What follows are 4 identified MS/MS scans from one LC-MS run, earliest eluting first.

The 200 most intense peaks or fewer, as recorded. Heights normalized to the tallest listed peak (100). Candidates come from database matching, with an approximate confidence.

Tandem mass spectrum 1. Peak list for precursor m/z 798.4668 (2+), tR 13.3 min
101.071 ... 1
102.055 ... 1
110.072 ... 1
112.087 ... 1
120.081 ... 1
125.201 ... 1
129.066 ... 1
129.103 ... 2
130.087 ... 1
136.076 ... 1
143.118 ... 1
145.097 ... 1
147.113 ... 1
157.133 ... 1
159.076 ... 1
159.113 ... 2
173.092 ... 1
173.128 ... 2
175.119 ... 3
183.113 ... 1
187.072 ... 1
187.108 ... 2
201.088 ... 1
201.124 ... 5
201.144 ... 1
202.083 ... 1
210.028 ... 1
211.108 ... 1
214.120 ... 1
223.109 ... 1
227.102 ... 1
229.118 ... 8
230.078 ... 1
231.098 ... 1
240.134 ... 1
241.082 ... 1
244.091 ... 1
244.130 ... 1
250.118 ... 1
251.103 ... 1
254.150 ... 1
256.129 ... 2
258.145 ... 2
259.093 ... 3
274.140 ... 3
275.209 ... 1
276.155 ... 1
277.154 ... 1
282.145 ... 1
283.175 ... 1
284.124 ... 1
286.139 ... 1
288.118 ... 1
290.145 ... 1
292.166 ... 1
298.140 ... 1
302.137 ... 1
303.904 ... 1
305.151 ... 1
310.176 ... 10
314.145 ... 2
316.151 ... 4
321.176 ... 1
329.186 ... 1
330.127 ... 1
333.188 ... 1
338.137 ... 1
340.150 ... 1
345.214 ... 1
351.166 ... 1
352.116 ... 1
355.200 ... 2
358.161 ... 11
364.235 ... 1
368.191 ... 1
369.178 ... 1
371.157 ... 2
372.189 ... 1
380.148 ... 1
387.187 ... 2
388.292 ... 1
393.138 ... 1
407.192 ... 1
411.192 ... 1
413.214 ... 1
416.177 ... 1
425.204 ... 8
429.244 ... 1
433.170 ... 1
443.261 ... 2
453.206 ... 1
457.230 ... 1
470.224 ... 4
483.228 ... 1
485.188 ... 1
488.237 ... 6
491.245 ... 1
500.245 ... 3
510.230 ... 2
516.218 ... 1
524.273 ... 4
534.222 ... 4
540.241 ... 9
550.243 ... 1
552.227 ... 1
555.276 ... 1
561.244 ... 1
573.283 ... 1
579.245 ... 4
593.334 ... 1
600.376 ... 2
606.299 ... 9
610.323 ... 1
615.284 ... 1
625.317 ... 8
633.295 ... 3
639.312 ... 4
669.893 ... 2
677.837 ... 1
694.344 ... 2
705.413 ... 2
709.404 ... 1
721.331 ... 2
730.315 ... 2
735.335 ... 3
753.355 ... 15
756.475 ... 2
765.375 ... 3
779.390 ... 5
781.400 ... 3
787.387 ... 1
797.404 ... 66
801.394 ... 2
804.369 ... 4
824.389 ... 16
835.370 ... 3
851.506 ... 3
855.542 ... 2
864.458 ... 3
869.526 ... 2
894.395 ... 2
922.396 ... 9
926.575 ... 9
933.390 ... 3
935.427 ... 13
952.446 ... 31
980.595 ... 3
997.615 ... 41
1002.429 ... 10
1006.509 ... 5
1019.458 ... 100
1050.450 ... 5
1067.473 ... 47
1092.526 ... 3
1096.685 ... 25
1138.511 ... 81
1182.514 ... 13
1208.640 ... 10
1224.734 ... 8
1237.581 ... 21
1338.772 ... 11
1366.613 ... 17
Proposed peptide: SVANQVAAVRPDLKK
Probability: 99%
Monoisotopic mass: 1594.9155 Da; From protein: Ribosomal eL28/Mak16 domain-containing protein (PPAR00522_LOCUS1073, A0A7S0UR37)
Marked peaks:
mz,ion
101.07,imm. Q
112.09,imm. R-NH3
129.10,y1-H2O+
130.09,y1-NH3+
147.11,y1+
159.11,a2+
187.11,b2+
240.13,b3-H2O+
258.15,b3+
275.21,y2+
372.19,b4+
388.29,y3+
500.25,b5+
600.38,y5+
669.89,y12++
705.41,y13++
756.48,y6+
855.54,y7+
926.58,y8+
980.60,y9-NH3+
997.62,y9+
1096.69,y10+
1208.64,b12+
1224.73,y11+
1338.77,y12+
Likely interfering peptide: SVDNYPSNDC[Carbamidomethyl]LGTR, charge 2, m/z 799.35; its peaks: y1+ 175.12, b3+ 302.14, y3+ 333.19, b4+ 416.18, b5+ 579.25, y5+ 606.30, y6+ 721.33, y7+ 835.37, y9+ 1019.46, y10+ 1182.51

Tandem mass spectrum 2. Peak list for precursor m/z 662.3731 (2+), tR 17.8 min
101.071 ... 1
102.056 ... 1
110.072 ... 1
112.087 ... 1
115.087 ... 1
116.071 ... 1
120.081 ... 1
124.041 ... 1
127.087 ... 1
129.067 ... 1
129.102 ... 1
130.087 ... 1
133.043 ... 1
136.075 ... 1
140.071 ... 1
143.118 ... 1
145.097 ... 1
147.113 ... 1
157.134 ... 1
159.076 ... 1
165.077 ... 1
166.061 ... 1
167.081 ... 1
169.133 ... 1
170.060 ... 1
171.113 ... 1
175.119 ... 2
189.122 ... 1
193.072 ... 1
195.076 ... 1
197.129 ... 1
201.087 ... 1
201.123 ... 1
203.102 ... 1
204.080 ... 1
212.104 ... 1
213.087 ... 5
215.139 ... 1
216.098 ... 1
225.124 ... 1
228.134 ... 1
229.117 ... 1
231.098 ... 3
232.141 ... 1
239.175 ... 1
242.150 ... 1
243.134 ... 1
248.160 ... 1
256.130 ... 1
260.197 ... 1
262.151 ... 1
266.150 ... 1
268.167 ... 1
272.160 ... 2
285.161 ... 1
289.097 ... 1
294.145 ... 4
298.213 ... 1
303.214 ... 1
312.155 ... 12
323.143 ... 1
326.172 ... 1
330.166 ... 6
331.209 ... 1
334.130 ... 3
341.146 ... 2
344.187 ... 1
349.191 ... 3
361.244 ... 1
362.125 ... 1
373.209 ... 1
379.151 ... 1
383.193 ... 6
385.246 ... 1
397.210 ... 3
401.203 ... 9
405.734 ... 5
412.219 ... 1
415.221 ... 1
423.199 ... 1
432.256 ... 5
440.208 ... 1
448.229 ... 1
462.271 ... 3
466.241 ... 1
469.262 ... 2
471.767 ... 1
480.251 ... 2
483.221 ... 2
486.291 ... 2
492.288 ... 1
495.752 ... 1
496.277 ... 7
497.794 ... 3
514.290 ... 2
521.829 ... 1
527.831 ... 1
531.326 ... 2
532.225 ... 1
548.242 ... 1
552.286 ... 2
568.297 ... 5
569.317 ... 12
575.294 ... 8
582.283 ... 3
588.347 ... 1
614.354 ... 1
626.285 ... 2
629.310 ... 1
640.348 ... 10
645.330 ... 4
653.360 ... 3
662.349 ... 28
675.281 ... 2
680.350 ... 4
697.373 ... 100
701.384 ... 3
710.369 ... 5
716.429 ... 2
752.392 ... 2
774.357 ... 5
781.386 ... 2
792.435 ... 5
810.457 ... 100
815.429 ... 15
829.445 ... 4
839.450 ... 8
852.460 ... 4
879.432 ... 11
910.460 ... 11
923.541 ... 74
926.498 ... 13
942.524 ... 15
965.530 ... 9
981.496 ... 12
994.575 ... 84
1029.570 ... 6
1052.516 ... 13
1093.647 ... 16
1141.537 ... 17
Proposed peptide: ETVALIGAHTVGR
Probability: 99%
Monoisotopic mass: 1322.7306 Da; From protein: Cytochrome c peroxidase, mitochondrial (PPAR00522_LOCUS15961, A0A7S0V7B4)
Marked peaks:
mz,ion
101.07,internal GA-CO
102.06,a1+
110.07,imm. H
112.09,imm. R-NH3
129.07,internal GA
143.12,internal VA-CO
171.11,internal VA
175.12,y1+
201.12,internal TV
203.10,a2+
213.09,b2-H2O+
231.10,b2+
232.14,y2+
242.15,internal IGA
272.16,internal TVA
298.21,internal ALI
312.16,b3-H2O+
330.17,b3+
331.21,y3+
349.19,y7++
373.21,a4+
383.19,b4-H2O+
385.25,internal TVAL
401.20,b4+
405.73,y8++
432.26,y4+
462.27,y9++
486.29,a5+
496.28,b5-H2O+
497.79,y10++
514.29,b5+
552.29,y5-NH3+
569.32,y5+
640.35,y6+
653.36,precursor-H2O++
680.35,y7-NH3+
697.37,y7+
810.46,y8+
923.54,y9+
994.58,y10+
1093.65,y11+

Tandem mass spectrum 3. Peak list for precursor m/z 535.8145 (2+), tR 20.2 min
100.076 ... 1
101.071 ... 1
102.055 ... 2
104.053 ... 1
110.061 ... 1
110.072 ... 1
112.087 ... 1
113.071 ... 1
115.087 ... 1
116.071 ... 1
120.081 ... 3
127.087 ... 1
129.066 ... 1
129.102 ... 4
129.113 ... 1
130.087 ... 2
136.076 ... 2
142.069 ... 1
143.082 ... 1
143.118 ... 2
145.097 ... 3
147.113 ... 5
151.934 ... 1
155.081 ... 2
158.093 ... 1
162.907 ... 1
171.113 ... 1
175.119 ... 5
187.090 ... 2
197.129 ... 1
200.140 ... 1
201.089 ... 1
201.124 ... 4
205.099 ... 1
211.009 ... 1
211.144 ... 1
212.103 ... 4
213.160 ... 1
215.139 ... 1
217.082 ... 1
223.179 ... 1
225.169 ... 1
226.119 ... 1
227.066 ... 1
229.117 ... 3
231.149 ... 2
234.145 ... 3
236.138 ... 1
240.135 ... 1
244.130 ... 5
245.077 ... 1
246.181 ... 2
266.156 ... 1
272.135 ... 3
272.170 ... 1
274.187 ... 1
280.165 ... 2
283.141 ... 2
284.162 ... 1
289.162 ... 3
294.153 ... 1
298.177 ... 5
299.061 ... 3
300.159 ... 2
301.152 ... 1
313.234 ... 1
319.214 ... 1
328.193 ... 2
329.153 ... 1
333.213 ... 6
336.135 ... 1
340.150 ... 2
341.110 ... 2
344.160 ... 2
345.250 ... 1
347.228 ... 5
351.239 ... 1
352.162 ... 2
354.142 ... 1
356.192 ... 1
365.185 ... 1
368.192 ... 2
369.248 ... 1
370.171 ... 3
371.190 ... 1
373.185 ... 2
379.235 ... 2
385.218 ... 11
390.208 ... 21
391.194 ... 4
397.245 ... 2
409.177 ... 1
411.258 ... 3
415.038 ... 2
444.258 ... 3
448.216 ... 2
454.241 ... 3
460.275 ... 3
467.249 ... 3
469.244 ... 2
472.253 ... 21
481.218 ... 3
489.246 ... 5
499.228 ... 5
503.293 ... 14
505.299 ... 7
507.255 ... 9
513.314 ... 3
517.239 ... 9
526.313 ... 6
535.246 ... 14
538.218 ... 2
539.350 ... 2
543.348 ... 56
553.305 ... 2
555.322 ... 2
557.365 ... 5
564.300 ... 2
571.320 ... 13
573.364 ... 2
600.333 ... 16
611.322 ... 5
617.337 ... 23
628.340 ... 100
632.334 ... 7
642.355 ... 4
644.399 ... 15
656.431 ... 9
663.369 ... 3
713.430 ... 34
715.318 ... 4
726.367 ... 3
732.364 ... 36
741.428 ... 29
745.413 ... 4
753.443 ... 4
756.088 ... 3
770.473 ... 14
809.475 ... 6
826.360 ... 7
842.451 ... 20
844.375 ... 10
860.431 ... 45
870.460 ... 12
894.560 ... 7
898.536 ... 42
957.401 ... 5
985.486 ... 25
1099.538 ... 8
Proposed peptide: ATGANLPLSVK
Probability: 99%
Monoisotopic mass: 1069.6132 Da; From protein: CRAL-TRIO domain-containing protein (PPAR00522_LOCUS8850, A0A7S0UYL0)
Marked peaks:
mz,ion
129.10,y1-H2O+
130.09,y1-NH3+
145.10,a2+
147.11,y1+
155.08,b2-H2O+
212.10,b3-H2O+
246.18,y2+
283.14,b4-H2O+
301.15,b4+
333.21,y3+
543.35,y5+
656.43,y6+
753.44,y7-NH3+
770.47,y7+
898.54,y9+

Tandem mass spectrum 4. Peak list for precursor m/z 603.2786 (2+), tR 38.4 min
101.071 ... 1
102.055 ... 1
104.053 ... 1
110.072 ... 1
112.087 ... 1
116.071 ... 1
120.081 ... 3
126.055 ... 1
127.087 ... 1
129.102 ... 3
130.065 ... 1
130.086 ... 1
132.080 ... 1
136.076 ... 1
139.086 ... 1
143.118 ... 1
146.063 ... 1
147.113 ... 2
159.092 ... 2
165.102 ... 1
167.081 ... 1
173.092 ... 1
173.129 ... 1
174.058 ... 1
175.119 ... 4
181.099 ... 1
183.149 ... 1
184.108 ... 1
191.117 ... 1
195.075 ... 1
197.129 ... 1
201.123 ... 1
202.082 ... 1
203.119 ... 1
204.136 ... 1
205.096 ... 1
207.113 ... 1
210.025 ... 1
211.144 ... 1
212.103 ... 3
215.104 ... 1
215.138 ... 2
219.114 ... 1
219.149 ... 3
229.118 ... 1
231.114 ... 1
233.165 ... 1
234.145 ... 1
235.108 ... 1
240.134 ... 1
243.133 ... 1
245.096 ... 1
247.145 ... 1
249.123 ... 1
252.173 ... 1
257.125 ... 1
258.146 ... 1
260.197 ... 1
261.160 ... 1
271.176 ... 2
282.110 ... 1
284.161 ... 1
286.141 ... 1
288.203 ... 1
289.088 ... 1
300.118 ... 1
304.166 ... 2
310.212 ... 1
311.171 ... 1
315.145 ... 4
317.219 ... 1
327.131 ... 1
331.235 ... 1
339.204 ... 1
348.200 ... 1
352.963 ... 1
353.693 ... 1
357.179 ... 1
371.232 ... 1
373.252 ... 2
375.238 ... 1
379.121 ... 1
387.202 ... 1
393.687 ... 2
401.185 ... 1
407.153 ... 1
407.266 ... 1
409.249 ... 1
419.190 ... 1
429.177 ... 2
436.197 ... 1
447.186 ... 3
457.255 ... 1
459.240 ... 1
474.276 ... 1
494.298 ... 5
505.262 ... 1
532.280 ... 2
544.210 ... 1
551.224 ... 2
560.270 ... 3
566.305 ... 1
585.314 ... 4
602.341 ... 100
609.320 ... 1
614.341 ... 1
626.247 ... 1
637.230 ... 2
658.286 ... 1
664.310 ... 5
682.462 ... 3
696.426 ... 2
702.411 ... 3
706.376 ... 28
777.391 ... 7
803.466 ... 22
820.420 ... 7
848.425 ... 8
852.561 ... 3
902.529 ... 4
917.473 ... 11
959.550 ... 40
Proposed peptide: [Acetyl]-MDPNPDSFIK
Probability: 99%
Monoisotopic mass: 1204.5434 Da; From protein: Uncharacterized protein (PPAR00522_LOCUS380, A0A7S0UM43)
Marked peaks:
mz,ion
104.05,imm. M
120.08,imm. F
129.10,y1-H2O+
130.09,y1-NH3+
146.06,a1+
147.11,y1+
174.06,b1+
260.20,y2+
282.11,internal PDS-H2O
289.09,b2+
300.12,internal PDS
327.13,internal DPN
353.69,y6++
407.27,y3+
447.19,internal PDSF
459.24,y8++
494.30,y4+
560.27,internal PDSFI
609.32,y5+
658.29,internal PNPDSF
706.38,y6+
820.42,y7+
917.47,y8+
Likely interfering peptide: VFGVTTLDVVR, charge 2, m/z 603.35; its peaks: y1+ 175.12, b2+ 247.15, b3+ 304.17, y6+ 702.41, y7+ 803.47, y8+ 902.53, y9+ 959.55

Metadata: Sample species: Polytomella sp. SAG 198.80. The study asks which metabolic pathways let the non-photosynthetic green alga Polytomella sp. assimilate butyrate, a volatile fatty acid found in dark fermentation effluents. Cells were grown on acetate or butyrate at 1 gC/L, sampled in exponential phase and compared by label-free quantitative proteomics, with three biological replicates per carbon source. Total cell proteins stacked in 12% SDS-PAGE, in-gel trypsin digestion; nanoLC-MS/MS on Ultimate 3000 RSLCnano with C18 column (80 min gradient) and Q Exactive HF; label-free MS1 quantification. Sample details: strain: SAG 198.80; material: cells; medium: HBP medium with butyrate (1 gC/L); time: exponential growth phase. Protease: trypsin. Source instrument: Q Exactive HF.